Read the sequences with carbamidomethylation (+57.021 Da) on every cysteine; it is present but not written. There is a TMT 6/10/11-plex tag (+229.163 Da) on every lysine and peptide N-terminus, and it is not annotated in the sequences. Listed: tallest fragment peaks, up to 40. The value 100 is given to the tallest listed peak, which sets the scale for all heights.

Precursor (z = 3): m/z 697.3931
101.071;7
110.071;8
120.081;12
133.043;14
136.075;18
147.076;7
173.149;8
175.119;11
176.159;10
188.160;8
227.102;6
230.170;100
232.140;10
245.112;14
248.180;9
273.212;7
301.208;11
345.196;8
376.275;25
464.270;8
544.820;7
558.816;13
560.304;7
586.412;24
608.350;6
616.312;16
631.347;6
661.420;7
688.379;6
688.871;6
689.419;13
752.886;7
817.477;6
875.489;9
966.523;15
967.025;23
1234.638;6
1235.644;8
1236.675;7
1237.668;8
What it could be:
#1 SCKPGQVCEPLK (prob. 0.70)
#2 other (prob. 0.30)
Assigned peaks: 376.275 [y1+] | 586.412 [y3+] | 875.489 [y5+] | 558.816 [b6++] | 608.350 [b7++] | 752.886 [b9++] | 101.071 [immonium Q] | 133.043 [immonium C(cam)] | 230.170 [intact tag]

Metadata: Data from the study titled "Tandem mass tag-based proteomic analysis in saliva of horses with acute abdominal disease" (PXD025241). The biological source of the sample is Equus caballus. Sample details: material: saliva; mixed conditions: acute abdominal disease and healthy horses with pooled internal standard. Peptides were produced with trypsin as the protease. Instrument | Q Exactive Plus.